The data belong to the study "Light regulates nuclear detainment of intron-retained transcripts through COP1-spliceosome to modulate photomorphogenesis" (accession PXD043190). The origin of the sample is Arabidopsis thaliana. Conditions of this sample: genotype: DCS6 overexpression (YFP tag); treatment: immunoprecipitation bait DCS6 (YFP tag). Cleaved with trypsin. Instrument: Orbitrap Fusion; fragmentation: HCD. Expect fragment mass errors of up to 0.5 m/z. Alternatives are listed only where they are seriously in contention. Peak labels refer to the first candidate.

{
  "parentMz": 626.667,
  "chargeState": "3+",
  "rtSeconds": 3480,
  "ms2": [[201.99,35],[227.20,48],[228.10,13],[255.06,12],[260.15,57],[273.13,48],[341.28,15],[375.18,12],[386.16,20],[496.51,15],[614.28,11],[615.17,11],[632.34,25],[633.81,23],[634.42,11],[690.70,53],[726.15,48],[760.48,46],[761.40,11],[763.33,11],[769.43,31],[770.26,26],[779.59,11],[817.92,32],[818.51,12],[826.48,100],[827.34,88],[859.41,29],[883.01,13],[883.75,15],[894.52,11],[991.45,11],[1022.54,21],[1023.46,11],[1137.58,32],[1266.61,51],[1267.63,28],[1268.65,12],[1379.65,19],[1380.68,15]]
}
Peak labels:
b2: 227.20
y2: 260.15
b3: 341.28
y3: 375.18
y5-H2O: 614.28
y5: 632.34
y10(2+): 633.81
y11(2+): 690.70
y12(2+): 726.15
y6: 760.48
y6 M+1: 761.40
y13(2+): 769.43
y14(2+): 826.48
y7: 859.41
y15(2+): 883.01
y8: 1022.54
y8 M+1: 1023.46
y9: 1137.58
y10: 1266.61
y10 M+1: 1267.63
y11: 1379.65
y11 M+1: 1380.68
Top candidate: LINSAIEDYVKQEDLK
How sure: 0.99
Competing matches: none
Molecular formula: C83H136N20O29; Calculated monoisotopic mass: 1876.9782 Da; Explained intensity: 64%; Cleavages seen: 13 of 15; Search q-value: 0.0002; Precursor neutral mass: 1876.979 Da; Stretches of unproven order: Q12-E13, L15-K16